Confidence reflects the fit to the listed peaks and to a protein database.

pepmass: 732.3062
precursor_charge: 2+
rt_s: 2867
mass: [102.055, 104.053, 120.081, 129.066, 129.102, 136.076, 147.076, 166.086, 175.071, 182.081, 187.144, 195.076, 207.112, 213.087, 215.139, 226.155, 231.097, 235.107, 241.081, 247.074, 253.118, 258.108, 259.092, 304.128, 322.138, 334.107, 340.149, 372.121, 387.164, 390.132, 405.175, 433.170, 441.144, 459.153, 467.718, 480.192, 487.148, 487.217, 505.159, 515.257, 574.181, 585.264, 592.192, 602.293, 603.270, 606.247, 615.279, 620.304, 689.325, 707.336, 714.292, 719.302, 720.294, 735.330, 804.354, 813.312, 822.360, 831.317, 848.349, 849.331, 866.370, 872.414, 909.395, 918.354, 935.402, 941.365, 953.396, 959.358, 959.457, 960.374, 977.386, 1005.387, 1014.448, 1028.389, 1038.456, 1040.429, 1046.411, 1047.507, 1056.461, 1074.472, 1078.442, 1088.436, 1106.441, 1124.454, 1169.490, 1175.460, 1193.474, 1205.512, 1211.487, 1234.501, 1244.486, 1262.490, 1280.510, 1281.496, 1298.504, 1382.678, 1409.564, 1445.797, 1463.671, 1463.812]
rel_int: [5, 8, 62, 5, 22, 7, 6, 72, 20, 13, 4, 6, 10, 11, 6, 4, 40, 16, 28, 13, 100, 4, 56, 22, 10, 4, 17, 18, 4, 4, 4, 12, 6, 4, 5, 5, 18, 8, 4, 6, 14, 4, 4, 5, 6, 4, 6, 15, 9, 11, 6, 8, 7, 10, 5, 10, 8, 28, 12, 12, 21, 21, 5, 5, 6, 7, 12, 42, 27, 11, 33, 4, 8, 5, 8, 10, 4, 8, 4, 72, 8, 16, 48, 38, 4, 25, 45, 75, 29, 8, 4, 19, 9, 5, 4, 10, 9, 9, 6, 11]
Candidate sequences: {"EEMDSKEQFSSF": "firm"}
Chemical formula: C62H90N14O25S
Monoisotopic mass: 1462.5922 Da
Error: +3.8 ppm
Backbone bonds with an ion: 9 of 11
From protein: Polycomb group protein ASXL1 (ASXL1, Q8IXJ9)
Species: Homo sapiens
Residues the ladder does not order: K6-E7
Assigned peaks: y2 253.118; y10 1205.512; y9 1074.472; y1 166.086; imm F 120.081; b2 259.092; b9-18 1106.441; b10-18 1193.474; a2 231.097; b9 1124.454; b8 977.386; b10 1211.487; b2-18 241.081; b7-18 831.317; y7 872.414; internal SS 175.071; b4-18 487.148; b3-18 372.121; y3 340.149; y2-18 235.107; b5-18 574.181; internal MD 247.074; b7 849.331; y3-18 322.138; b11-18 1280.510; imm M 104.053; y4 487.217; internal SS-28 147.076; y5 615.279; a1 102.055; b11-17 1281.496; b8-18^2 480.192; internal EQF-18 387.164; b4 505.159; b5 592.192; internal MDS 334.107; b10^2 606.247; y9-18 1056.461; internal EQ 258.108; b3 390.132; internal EQF 405.175

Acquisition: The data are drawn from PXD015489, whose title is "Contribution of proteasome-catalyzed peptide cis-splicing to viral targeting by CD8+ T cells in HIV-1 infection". Biological source: Homo sapiens. Recorded for this sample: strain: C8166; material: T cell line cells; treatment: uninfected; extract: HLA class I-bound peptides (W6/32 immunoprecipitation). No protease was used to prepare these peptides. Instrument used: Orbitrap Fusion Lumos.